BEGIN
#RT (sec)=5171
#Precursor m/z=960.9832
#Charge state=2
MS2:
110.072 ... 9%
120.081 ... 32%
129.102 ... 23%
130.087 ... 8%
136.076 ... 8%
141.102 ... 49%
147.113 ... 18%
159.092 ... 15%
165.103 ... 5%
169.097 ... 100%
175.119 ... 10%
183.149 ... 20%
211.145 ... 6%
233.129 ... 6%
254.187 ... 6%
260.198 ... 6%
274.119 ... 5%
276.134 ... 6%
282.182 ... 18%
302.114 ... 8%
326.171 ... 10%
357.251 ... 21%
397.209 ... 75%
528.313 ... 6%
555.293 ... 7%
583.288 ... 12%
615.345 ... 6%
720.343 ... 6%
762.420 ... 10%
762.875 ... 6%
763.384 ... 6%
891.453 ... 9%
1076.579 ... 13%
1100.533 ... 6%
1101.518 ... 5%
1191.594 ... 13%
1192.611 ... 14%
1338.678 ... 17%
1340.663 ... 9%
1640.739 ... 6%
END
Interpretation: (+26)-AAIDWFDGKEFSGNPIK (prob. 90%)
Modified residues: an acetaldehyde adduct on the N-terminus | Theoretical neutral mass: 1919.9418 Da | Intensity explained: 83% | Bond coverage: 13 of 16 | Source protein: RNA-binding protein FUS (FUS, P35637) | Measured neutral mass: 1919.952 Da | Order not shown by the fragments: A1-A2, G8-K9, G13-N14
What each peak is:
mz,ion
147.113,y1+ +K
260.198,y2+ +I
357.251,y3+ +P
528.313,y5+ +GN
615.345,y6+ +S
762.420,y7+ +F
891.453,y8+ +E
1076.579,y10+ +GK
1191.594,y11+ +D
1338.678,y12+ +F
762.875,y13++ +W
169.097,b2+ +(+26)-AA
282.182,b3+ +I
397.209,b4+ +D
583.288,b5+ +W
129.102,y1-H2O+
130.087,y1-NH3+
141.102,a2+
254.187,a3+
555.293,a5+
183.149,int. PI-CO
211.145,int. PI
274.119,int. DW-CO
302.114,int. DW
120.081,imm F
159.092,imm W

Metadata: Species in the dataset: Escherichia coli and Homo sapiens. Experimental condition: strain: HEK-293; material: cells; method: Q Exactive, data-dependent HCD, unlabeled. The digestion used trypsin. These are HCD spectra.